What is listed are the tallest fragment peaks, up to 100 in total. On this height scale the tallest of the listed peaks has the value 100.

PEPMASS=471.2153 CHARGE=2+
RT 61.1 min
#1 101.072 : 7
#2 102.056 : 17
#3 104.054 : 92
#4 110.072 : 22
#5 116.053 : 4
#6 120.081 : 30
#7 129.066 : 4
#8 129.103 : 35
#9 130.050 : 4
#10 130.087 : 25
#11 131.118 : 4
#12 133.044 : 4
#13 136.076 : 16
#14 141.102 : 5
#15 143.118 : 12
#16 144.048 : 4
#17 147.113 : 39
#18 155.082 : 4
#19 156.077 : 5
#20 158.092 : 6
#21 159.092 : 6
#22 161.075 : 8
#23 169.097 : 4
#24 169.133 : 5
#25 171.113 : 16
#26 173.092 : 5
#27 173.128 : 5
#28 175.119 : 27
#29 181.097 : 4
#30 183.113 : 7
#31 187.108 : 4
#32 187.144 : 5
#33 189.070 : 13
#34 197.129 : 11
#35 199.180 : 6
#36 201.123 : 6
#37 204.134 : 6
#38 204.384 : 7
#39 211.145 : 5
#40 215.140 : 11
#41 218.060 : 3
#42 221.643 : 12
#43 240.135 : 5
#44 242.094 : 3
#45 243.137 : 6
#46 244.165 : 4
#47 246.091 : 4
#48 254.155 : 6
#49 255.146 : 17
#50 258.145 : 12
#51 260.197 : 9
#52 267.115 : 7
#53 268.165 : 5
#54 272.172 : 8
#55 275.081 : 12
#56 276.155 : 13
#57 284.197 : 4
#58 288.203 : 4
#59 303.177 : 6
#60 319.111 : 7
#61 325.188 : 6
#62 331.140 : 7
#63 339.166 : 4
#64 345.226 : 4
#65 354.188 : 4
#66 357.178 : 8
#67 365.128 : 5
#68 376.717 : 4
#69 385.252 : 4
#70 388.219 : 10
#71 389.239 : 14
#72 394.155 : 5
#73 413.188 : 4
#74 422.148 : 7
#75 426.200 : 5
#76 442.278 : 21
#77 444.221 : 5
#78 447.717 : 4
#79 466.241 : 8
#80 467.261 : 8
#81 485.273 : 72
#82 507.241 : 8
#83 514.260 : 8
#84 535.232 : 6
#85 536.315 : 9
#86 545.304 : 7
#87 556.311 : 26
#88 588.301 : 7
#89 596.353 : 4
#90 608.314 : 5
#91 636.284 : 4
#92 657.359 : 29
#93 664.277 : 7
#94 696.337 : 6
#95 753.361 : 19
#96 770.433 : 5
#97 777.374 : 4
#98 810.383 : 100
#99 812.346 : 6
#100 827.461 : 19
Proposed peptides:
* MGGC[Carbamidomethyl]FLEK - almost certain
Formula: C40H64N10O12S2 | Error: +1.5 ppm | Intensity explained: 40% | Backbone bonds with an ion: 6 of 7 | Taxon: Homo sapiens
Ions assigned: 810.383 (y7) | 104.054 (immonium M) | 147.113 (y1) | 129.103 (y1-H2O) | 120.081 (immonium F) | 130.087 (y1-NH3) | 753.361 (y6) | 102.056 (immonium E) | 389.239 (y3) | 276.155 (y2) | 189.070 (b2) | 258.145 (y2-H2O) | 275.081 (internal-GGC[Carbamidomethyl]) | 161.075 (a2) | 422.148 (internal-GGC[Carbamidomethyl]F) | 696.337 (y5) | 365.128 (internal-GC[Carbamidomethyl]F) | 133.044 (immonium C(cam)) | 246.091 (b3)

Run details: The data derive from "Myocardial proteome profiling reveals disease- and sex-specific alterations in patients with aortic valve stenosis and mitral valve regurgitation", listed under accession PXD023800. The sample was prepared from Homo sapiens. Sample details: run type: pooled QC; method: Q Exactive HF-X, label-free data-dependent acquisition, unfractionated. The sample was digested using trypsin. Fragmentation technique: HCD.